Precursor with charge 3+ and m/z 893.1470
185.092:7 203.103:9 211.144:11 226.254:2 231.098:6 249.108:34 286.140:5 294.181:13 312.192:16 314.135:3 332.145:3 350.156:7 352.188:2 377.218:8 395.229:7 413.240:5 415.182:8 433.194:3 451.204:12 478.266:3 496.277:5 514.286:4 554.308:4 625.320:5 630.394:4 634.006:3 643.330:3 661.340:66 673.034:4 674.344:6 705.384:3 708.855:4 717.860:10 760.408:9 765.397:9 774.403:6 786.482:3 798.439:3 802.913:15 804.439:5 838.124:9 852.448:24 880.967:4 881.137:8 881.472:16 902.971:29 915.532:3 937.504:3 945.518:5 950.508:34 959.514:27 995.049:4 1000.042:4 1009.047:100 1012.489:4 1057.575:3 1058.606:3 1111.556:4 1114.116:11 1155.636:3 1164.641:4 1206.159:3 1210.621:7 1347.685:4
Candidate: IVGFHGQASDVVHSIGVTIVPITTTE
Confidence: very high, 99%
PTMs: none
Chemical formula: C120H193N31O38
Mass error: +2.6 ppm
Cleavages seen: 16 of 25
Fragment annotation: y(2) = 249.108 | y(3) = 350.156 | y(4) = 451.204 | y(6) = 661.340 | y(7) = 760.408 | b(5) = 554.308 | b(10) = 1012.489 | b(11) = 1111.556 | b(12) = 1210.621 | b(13) = 1347.685 | b(13)^2+ = 674.344 | b(14)^2+ = 717.860 | b(15)^2+ = 774.403 | b(16)^2+ = 802.913 | b(17)^2+ = 852.448 | b(18)^2+ = 902.971 | b(19)^2+ = 959.514 | b(20)^2+ = 1009.047 | b(21)^2+ = 1057.575 | b(22)^2+ = 1114.116 | b(23)^2+ = 1164.641 | y(2)-H2O = 231.098 | y(3)-H2O = 332.145 | y(4)-H2O = 433.194 | y(6)-H2O = 643.330 | b(14)-H2O^2+ = 708.855 | b(15)-H2O^2+ = 765.397 | b(19)-H2O^2+ = 950.508 | b(20)-H2O^2+ = 1000.042 | b(23)-H2O^2+ = 1155.636 | b(24)-H2O^2+ = 1206.159 | TT-H2O internal = 185.092 | TT internal = 203.103 | PI internal = 211.144 | PIT-H2O internal = 294.181 | PIT internal = 312.192 | PITT internal = 413.240 | PITTT internal = 514.286

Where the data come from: Derived from Arabidopsis thaliana. Sample details: strain: Col-0; genotype: wild type; material: shoot; treatment: abscisic acid (ABA); dose: 50 µM; time: 90 min; extract: phosphopeptide enrichment (HAMMOC). The digesting enzyme was trypsin. Data were collected with HCD fragmentation on Q Exactive.